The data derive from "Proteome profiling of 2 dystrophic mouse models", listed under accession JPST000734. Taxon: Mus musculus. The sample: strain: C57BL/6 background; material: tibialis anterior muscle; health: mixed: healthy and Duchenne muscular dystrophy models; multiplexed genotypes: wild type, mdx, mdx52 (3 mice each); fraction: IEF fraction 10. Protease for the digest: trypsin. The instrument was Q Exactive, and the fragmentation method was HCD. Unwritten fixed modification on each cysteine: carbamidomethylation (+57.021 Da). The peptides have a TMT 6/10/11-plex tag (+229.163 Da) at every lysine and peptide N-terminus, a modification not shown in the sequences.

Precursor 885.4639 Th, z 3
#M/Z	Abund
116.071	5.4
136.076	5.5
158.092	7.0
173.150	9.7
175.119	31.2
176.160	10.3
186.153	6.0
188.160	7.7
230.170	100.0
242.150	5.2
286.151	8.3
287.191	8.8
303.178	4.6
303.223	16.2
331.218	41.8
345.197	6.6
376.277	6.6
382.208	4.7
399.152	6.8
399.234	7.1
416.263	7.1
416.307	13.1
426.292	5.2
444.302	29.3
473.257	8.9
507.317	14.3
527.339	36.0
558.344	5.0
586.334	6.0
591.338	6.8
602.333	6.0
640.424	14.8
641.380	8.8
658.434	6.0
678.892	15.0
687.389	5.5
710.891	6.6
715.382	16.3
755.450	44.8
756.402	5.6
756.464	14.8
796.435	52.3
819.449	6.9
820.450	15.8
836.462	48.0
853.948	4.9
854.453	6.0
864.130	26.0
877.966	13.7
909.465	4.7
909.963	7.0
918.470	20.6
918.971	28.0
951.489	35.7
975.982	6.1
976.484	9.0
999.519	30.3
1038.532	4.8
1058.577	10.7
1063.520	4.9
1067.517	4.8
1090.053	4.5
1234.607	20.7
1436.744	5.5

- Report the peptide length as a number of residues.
  Number of residues: 19.

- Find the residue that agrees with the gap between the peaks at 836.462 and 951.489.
  Here the gap is 115.027, a match for aspartate (D) with its residue mass of 115.027.

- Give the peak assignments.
  136.076 -> immonium Y, 158.092 -> y1-NH3, 175.119 -> y1, 230.170 -> cleaved tag, 242.150 -> internal LQ, 286.151 -> y2-NH3, 303.178 -> y2, 303.223 -> a1, 331.218 -> b1, 399.152 -> internal PADD, 399.234 -> y3-NH3, 416.263 -> y3, 416.307 -> a2, 426.292 -> b2-H2O, 444.302 -> b2, 527.339 -> b3-CH4SO, 591.338 -> b3, 602.333 -> internal EDK, 640.424 -> b4-CH4SO, 641.380 -> internal DKPA, 710.891 -> b8++, 755.450 -> b5-CH4SO, 796.435 -> y12++, 819.449 -> b5, 836.462 -> y7, 853.948 -> y13++, 854.453 -> y13++ isotope, 864.130 -> p-CH4SO+++, 909.465 -> y14-H2O++, 909.963 -> b12++, 918.470 -> y14++, 918.971 -> y14++ isotope, 951.489 -> y8, 975.982 -> y15++, 976.484 -> y15++ isotope, 999.519 -> b7-CH4SO, 1063.520 -> b7, 1234.607 -> y11

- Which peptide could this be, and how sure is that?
  TLM[Oxidation]LN[Deamidated]EDKPADDYSAVLQR
Confidence: firm

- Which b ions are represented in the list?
  b1, b2, b3, b5, b7, b8 and b12.

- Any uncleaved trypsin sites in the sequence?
  Zero missed sites.